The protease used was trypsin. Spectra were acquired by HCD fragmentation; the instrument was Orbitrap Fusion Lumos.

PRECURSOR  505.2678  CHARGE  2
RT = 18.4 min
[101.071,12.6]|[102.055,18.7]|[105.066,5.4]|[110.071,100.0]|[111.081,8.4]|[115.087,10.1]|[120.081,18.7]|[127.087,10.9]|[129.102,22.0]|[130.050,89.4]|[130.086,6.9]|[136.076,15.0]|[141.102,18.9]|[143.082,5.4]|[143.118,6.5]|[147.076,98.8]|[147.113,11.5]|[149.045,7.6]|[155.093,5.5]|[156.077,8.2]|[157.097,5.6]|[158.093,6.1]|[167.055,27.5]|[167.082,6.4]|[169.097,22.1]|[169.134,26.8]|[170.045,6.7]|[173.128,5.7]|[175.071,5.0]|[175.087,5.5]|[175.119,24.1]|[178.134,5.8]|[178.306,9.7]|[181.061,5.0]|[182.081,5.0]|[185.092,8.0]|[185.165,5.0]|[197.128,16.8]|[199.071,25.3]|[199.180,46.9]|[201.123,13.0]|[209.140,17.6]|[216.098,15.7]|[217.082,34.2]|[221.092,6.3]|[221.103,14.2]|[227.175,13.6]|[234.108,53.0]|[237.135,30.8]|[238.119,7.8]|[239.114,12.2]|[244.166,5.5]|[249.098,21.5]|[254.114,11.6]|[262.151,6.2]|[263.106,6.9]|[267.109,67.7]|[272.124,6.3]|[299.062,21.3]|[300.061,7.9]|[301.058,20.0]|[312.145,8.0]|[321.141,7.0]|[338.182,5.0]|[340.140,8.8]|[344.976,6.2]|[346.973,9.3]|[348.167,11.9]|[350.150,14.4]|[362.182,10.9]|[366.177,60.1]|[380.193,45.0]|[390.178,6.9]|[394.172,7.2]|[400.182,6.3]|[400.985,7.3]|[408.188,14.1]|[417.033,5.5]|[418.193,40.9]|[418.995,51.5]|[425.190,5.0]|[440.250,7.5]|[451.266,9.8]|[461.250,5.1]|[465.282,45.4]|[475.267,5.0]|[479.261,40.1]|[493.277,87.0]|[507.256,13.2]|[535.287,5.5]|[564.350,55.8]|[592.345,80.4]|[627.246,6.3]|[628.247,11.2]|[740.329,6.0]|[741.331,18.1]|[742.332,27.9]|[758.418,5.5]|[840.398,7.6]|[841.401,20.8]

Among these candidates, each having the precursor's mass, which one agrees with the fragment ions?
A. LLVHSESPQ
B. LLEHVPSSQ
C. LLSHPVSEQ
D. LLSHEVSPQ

Candidate B: LLEHVPSSQ. b and y ions with a match: 2 for A, 7 for B, 3 for C and 3 for D.

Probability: 99%
Fragment matches: 101.071 = imm. Q, 102.055 = imm. E, 110.071 = imm. H, 130.050 = y1-NH3, 147.076 = y1, 199.180 = a2, 216.098 = y2-H2O, 217.082 = y2-NH3, 227.175 = b2, 234.108 = y2, 254.114 = internal-PSS-H2O, 272.124 = internal-PSS, 321.141 = y3, 348.167 = internal-EHV-H2O, 362.182 = internal-LEH-H2O, 366.177 = internal-EHV, 380.193 = internal-LEH, 400.182 = y4-H2O, 418.193 = y4, 465.282 = a4, 475.267 = b4-H2O, 479.261 = internal-LEHV, 493.277 = b4, 564.350 = a5, 592.345 = b5, 758.418 = b7-H2O